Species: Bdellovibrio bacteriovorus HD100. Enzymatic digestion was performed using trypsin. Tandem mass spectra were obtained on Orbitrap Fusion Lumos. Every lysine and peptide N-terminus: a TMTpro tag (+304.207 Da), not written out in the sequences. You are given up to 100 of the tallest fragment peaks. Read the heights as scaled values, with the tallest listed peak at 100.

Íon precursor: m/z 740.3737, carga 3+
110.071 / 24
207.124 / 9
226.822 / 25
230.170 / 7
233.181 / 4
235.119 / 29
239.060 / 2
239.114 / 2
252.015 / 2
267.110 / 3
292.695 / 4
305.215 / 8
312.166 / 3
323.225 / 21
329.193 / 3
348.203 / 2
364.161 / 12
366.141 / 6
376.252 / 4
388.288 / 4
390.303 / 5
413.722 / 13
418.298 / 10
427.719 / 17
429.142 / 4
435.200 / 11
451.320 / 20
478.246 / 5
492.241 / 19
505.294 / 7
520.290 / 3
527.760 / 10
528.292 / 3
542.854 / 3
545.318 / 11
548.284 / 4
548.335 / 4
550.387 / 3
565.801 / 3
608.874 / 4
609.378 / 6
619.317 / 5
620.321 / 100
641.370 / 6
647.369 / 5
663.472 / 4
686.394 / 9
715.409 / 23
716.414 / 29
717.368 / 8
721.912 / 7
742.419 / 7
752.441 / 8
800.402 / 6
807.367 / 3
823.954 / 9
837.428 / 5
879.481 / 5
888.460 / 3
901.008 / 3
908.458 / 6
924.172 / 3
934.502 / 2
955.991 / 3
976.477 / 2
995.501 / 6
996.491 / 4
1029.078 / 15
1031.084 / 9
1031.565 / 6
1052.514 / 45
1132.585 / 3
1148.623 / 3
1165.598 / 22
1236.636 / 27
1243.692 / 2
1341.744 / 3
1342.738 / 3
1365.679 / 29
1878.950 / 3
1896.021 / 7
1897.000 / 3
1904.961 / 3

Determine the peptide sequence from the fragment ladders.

The precursor's neutral mass is 2218.099 Da, given m/z 740.3737 and charge 3+.

y ladder, starting at 19.018 for water plus a proton, read from the C-terminus:
y? 545.318: +526.300 = a gap (residues unknown)
y? 837.428: +292.110 = a gap that fits E + Y (order open)
y? 908.458: +71.030 = A
y? 995.501: +87.043 = S
y? 1052.514: +57.013 = G
y? 1165.598: +113.084 = L/I
y? 1236.636: +71.038 = A
y? 1365.679: +129.043 = E
Gap from the last y ion to MH+: 853.43 = a gap (residues unknown)

b series, read from the N-terminus, beginning at a proton (1.007):
b1 376.252: +375.245 = A with the terminal +304.21
b2 505.294: +129.042 = E
b3 620.321: +115.027 = D
b4 717.368: +97.047 = P

From b 717.368, y 1365.679 and the neutral mass: 137.07 = H

From these steps alone: AEDPHEALGSA[292.110][526.300]. L stands for leucine or isoleucine, which have the same mass.

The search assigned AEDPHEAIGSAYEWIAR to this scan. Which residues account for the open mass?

YE accounts for the 292.110 gap (calc. 292.106).
WIAR accounts for the 526.300 gap (calc. 526.302).
The peptide's calculated mass is 2218.098 Da.

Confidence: confident, 99%
Explained peaks:
* 620.321 = b3
* 1052.514 = y9
* 1365.679 = y12
* 235.119 = PH internal
* 1236.636 = y11
* 110.071 = immonium H
* 1165.598 = y10
* 492.241 = b6²⁺
* 427.719 = b5²⁺
* 364.161 = PHE internal
* 435.200 = PHEA internal
* 545.318 = y4
* 527.760 = b7²⁺
* 207.124 = PH-CO internal
* 305.215 = cleaved tag
* 717.368 = b4
* 505.294 = b2
* 995.501 = y8
* 800.402 = y14²⁺
* 908.458 = y7
* 837.428 = y6
* 548.284 = PHEAI internal
* 376.252 = b1
* 267.110 = HE internal
* 528.292 = y4-NH3
* 239.114 = HE-CO internal